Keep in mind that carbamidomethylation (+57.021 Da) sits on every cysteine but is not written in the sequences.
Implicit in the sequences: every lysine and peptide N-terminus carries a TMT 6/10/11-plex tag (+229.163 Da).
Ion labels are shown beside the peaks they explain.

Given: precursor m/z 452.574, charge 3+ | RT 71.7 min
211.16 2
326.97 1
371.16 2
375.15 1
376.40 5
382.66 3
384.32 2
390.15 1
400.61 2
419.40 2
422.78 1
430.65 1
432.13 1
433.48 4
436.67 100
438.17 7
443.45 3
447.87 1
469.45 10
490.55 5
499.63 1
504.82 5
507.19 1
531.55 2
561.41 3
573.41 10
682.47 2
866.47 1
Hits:
1. M[+15.9949]LM[+15.9949]NDNK: 0.65
2. something else: 0.35

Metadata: The sample was prepared from Mus musculus. Cross-sectional aging study of hearts from genetically diverse Diversity Outbred mice at 6, 12 and 18 months of age, combining transcriptome and TMT proteome data to find age-related changes and genetic loci modulating them. Ten mice of mixed age and sex were labelled per TMT 10-plex batch, and each batch was fractionated. Digest: trypsin. The instrument was Orbitrap Fusion, and the fragmentation method was CID. Low-resolution MS/MS; allow 0.5 m/z on fragment masses.